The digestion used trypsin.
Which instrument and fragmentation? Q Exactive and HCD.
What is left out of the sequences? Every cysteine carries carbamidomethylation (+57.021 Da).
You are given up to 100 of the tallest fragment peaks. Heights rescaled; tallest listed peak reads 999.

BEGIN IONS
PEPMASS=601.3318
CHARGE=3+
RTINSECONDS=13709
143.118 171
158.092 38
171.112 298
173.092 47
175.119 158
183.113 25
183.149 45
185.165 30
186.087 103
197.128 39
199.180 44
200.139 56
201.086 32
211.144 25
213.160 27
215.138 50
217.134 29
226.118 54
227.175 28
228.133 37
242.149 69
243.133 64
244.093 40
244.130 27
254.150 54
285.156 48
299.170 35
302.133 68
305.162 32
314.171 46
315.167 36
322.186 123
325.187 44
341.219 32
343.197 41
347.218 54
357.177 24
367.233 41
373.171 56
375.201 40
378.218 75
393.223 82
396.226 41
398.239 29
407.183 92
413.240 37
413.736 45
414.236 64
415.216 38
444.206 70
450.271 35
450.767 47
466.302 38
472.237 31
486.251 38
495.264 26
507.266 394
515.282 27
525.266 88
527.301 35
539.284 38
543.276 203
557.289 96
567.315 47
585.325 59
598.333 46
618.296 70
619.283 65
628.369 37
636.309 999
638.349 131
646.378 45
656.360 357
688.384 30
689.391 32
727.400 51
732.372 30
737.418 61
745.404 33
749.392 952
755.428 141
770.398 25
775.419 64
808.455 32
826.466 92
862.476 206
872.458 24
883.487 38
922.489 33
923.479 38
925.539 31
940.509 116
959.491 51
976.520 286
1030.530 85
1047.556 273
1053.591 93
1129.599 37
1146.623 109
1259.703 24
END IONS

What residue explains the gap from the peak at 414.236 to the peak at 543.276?
The spacing of 129.040 matches glutamate (E), whose residue mass is 129.043.

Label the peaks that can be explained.
y1 = 175.12 | y2 = 322.19 | y3 = 393.22 | y4 = 507.27 | y5 = 636.31 | y6 = 749.39 | y6^2 = 375.20 | y7 = 862.48 | y8 = 976.52 | y9 = 1047.56 | y10 = 1146.62 | y11 = 1259.70 | b2 = 171.11 | b3 = 242.15 | b4 = 343.20 | b5 = 414.24 | b6 = 543.28 | b7 = 656.36 | b8 = 755.43 | b9 = 826.47 | b10 = 940.51 | b11 = 1053.59 | y1-NH3 = 158.09 | y2-NH3 = 305.16 | y5-H2O = 618.30 | y5-NH3 = 619.28 | y6-NH3 = 732.37 | y8-NH3 = 959.49 | y9-NH3 = 1030.53 | y10-NH3 = 1129.60 | b4-H2O = 325.19 | b5-H2O = 396.23 | b6-H2O = 525.27 | b7-H2O = 638.35 | b8-H2O = 737.42 | b9-H2O = 808.46 | b10-H2O = 922.49 | b10-NH3 = 923.48 | a2 = 143.12 | a6 = 515.28 | a7 = 628.37 | int. AT = 173.09 | int. IV-CO = 185.17 | int. AN = 186.09 | int. LL-CO = 199.18 | int. NL-CO = 200.14 | int. AE = 201.09 | int. IV = 213.16 | int. EI-CO = 215.14 | int. AAT-H2O = 226.12 | int. LL = 227.18 | int. NL = 228.13 | int. EI = 243.13 | int. EN = 244.09 | int. AAT = 244.13 | int. VAN = 285.16 | int. ANL = 299.17 | int. TAE = 302.13 | int. AEI = 314.17 | int. AATA = 315.17 | int. NLL = 341.22 | int. LEN = 357.18 | int. ATAE = 373.17 | int. IVAN = 398.24 | int. AEIV = 413.24 | int. TAEI = 415.22

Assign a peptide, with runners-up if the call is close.
1. VAATAEIVANLLENAFR, 99%

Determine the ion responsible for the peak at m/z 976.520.
The peak at m/z 976.520 belongs to y8, i.e. the last 8 residues (NLLENAFR), charge 1+.

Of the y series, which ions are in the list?
y1, y2, y3, y4, y5, y6, y7, y8, y9, y10 and y11.

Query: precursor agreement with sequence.
The calculated m/z comes out at 601.3317, for an error of +0.1 ppm.